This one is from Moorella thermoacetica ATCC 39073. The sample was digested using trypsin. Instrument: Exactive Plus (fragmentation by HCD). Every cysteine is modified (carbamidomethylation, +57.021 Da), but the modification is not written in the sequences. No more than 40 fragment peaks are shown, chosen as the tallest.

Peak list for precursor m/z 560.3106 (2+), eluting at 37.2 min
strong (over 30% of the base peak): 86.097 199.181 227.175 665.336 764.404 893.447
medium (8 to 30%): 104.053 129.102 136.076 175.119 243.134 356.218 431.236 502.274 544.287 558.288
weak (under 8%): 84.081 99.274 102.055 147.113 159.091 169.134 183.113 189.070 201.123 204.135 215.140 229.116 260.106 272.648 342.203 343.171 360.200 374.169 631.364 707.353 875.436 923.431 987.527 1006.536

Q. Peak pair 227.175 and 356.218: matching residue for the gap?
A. A residue mass of 129.043, that of glutamate (E), matches the observed gap of 129.043.

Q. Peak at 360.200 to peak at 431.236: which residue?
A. gap=71.036; residue=alanine (A); residue mass=71.037

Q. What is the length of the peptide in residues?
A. Number of residues: 10.

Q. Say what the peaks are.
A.
  175.119 y1 +R
  360.200 y3 +NA
  431.236 y4 +A
  502.274 y5 +A
  665.336 y6 +Y
  764.404 y7 +V
  893.447 y8 +E
  1006.536 y9 +I
  227.175 b2 +II
  356.218 b3 +E
  343.171 y3-17
  875.436 y8-18
  199.181 a2
  201.123 internal EV-28
  215.140 internal IE-28
  229.116 internal EV
  243.134 internal IE
  342.203 internal IEV
  86.097 L/I immonium
  102.055 E immonium
  136.076 Y immonium

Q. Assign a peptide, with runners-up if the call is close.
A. IIEVYAANAR (0.99)
Another precursor seems to contribute: AKEASAPVSEYPGWGK, charge 3, m/z 559.61; its peaks: y1 147.113, y2 204.135, y5 544.287, b6 558.288, y6 707.353, y8 923.431